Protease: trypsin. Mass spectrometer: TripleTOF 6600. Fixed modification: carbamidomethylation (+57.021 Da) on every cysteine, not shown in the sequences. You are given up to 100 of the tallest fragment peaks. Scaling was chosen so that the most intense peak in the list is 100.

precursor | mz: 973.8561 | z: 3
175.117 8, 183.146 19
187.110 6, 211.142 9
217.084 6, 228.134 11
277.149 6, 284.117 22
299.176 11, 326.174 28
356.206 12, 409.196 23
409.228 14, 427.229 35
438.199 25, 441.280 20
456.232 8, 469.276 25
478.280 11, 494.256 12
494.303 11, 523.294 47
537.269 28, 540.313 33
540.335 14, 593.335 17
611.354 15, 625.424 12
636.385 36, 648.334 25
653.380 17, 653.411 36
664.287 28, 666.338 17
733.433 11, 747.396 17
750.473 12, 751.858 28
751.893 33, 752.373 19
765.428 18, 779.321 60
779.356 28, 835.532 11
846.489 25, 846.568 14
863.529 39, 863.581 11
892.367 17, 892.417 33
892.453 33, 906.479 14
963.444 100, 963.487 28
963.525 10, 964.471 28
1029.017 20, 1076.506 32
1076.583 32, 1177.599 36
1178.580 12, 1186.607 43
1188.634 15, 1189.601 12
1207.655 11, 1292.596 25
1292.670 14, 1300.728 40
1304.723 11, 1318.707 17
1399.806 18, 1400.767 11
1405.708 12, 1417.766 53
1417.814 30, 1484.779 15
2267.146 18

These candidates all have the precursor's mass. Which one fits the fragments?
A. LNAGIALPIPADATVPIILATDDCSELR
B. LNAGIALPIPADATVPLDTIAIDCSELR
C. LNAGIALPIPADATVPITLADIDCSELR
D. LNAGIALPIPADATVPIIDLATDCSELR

Choose B, LNAGIALPIPADATVPLDTIAIDCSELR. Tally of matched b and y ions: 13 for A, 16 for B, 14 for C and 13 for D.

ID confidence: 99%
Peak assignments: 175.117 [y(1)]; 228.134 [b(2)]; 299.176 [b(3)]; 438.199 [y(7)-NH3^2]; 441.280 [a(5)]; 469.276 [b(5)]; 494.256 [internal PIPAD]; 523.294 [b(6)-NH3]; 540.313 [b(6)]; 733.433 [b(8)-NH3]; 751.893 [y(13)^2]; 779.321 [y(6)]; 863.529 [b(9)]; 892.417 [y(7)]; 963.444 [y(8)]; 1029.017 [y(19)^2]; 1177.599 [y(10)]; 1292.596 [y(11)]; 1300.728 [b(14)-H2O]; 1399.806 [b(15)-H2O]; 1400.767 [b(15)-NH3]; 1405.708 [y(12)]; 1417.814 [b(15)]; 2267.146 [y(21)]